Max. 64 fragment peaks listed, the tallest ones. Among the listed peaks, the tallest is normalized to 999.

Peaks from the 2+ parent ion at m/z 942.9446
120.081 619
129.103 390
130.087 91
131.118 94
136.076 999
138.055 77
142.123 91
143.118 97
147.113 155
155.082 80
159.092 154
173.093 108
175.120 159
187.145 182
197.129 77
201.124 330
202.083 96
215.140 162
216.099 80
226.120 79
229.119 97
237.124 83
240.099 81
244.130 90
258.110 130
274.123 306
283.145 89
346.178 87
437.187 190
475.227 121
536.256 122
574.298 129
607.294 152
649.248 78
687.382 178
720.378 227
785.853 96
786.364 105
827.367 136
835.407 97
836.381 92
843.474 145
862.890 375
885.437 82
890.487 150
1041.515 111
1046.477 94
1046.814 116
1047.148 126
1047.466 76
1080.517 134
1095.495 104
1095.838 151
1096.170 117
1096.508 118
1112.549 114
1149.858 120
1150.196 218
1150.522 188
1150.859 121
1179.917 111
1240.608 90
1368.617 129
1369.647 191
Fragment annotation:
mz,ion
147.113,y(1) +K
1041.515,y(9)
1112.549,y(10) +A
1240.608,y(11) +Q
1369.647,y(12) +E
202.083,b(2) +NS
129.103,y(1)-H2O
130.087,y(1)-NH3
120.081,immonium F
Top candidate: NSTNVEQAFMTMAAEIK - fairly high
PTMs: none
Molecular formula: C79H129N21O28S2
Mass error: -0.6 ppm
Intensity explained: 19%
From protein: Rab1 protein (rabB, O16143)
Protein's organism: Bombyx mori
Residues whose order the peaks leave open: N1-S2, T3-V5, F9-I16

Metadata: Sample source (organism): Bombyx mori. Recorded for this sample: extract: HILIC glycopeptide enrichment, trypsin in-solution digest. The proteins were cleaved with trypsin. Acquisition details: instrument Q Exactive HF, fragmentation HCD.